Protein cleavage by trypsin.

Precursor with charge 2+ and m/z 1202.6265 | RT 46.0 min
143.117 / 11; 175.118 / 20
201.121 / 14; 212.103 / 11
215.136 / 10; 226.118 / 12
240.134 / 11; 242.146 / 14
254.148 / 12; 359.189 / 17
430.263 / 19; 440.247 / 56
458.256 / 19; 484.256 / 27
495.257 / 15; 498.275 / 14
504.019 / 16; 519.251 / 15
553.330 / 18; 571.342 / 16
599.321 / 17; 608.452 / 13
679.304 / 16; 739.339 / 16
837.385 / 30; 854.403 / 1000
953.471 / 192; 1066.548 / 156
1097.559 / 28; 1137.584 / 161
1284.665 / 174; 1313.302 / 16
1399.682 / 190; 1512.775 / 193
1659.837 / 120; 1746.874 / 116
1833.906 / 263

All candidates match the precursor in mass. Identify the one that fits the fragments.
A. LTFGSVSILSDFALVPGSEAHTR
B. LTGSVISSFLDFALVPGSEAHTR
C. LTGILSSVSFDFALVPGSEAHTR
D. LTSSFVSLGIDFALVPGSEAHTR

Answer: B (LTGSVISSFLDFALVPGSEAHTR).

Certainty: 0.99
Matched peaks: 175.118 y(1); 201.121 internal IS; 215.136 b(2); 254.148 b(3)-18; 359.189 b(4); 430.263 a(5); 440.247 b(5)-18; 458.256 b(5); 484.256 y(4); 553.330 b(6)-18; 571.342 b(6); 739.339 y(7)-18; 837.385 y(8)-17; 854.403 y(8); 953.471 y(9); 1066.548 y(10); 1137.584 y(11); 1284.665 y(12); 1399.682 y(13); 1512.775 y(14); 1659.837 y(15); 1746.874 y(16); 1833.906 y(17)